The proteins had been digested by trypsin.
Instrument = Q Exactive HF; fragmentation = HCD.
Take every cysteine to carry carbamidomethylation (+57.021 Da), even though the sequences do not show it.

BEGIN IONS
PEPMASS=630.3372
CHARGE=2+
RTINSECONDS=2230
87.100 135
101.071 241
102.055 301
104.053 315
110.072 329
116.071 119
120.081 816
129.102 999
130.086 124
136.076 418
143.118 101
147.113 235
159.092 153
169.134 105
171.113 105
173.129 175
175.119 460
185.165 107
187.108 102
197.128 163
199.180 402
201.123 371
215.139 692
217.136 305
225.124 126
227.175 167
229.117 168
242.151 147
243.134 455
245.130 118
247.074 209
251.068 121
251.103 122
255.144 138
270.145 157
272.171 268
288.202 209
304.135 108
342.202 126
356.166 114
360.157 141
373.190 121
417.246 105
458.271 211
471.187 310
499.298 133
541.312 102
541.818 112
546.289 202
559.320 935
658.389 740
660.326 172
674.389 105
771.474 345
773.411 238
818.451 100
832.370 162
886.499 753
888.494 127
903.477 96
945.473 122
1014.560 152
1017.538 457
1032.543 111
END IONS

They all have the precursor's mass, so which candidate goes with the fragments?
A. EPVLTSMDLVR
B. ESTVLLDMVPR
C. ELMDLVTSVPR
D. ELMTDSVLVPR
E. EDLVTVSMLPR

C, that is, ELMDLVTSVPR.

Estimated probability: 99%
Interpreted peaks: a1 (102.055), Imm-M (104.053), internal VP-CO (169.134), internal VT-CO (173.129), y1 (175.119), internal SV (187.108), internal VP (197.128), internal VT (201.123), a2 (215.139), internal LM-CO (217.136), b2-H2O (225.124), internal DL (229.117), b2 (243.134), internal LM (245.130), internal MD (247.074), y2-NH3 (255.144), y2 (272.171), b3-H2O (356.166), internal LMD (360.157), y4 (458.271), b4-H2O (471.187), y5-H2O (541.312), y5 (559.320), y6 (658.389), y7 (771.474), y8 (886.499), y9 (1017.538)